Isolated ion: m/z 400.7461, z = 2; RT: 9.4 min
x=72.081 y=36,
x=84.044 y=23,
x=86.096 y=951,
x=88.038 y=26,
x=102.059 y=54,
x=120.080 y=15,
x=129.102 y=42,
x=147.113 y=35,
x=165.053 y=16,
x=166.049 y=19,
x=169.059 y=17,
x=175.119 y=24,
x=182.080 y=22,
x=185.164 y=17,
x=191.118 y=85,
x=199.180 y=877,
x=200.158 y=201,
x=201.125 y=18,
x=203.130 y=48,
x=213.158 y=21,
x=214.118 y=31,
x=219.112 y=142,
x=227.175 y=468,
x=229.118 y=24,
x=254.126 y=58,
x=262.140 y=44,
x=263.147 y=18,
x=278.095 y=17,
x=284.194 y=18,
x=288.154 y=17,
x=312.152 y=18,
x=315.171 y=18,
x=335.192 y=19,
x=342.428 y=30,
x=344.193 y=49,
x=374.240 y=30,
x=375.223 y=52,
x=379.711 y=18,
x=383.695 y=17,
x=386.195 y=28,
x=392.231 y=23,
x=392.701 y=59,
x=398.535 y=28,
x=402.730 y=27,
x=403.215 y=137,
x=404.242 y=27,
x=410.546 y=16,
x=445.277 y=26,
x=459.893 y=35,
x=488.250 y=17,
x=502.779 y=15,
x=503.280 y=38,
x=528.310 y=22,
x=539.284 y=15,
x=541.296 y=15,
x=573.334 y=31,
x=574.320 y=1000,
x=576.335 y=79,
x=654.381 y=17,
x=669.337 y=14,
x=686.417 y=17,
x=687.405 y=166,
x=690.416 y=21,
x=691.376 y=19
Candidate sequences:
* IIAQLDK (99%)
Calculated monoisotopic mass: 799.4804 Da | Bond coverage: 6 of 6 | Protein match: peptidylprolyl isomerase (MEALZ_1838, G4T1U2) | Position in protein: 161-167 | Taxon: Methylotuvimicrobium alcaliphilum | Neutral mass: 799.478 Da | Stretches of unproven order: none
Assignments:
574.320: y5
86.096: immonium L/I
199.180: a2
227.175: b2
687.405: y6
375.223: y3
262.140: y2
129.102: y1-H2O
503.280: y4
147.113: y1
88.038: immonium D
229.118: int. LD
84.044: immonium Q-NH3
392.231: p-NH3++
201.125: int. LD-CO
654.381: b6

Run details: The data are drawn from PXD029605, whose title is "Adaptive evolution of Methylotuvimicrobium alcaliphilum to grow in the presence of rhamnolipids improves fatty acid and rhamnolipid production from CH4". In terms of species, the sample is from Methylotuvimicrobium alcaliphilum 20Z. The study asks how a Methylotuvimicrobium alcaliphilum strain adapted by laboratory evolution to tolerate rhamnolipids differs from its parent when grown on methane without rhamnolipids. The wild-type and adapted (DASS) strains were grown in triplicate in Pi medium under methane–air, and cells were harvested at 24 and 48 h for whole-proteome analysis. Proteomic results were combined with metabolite and fatty acid measurements. Sample details: material: cells; medium: Pi medium with methane. Enzyme: trypsin. These spectra were measured on 6550 iFunnel Q-TOF LC/MS.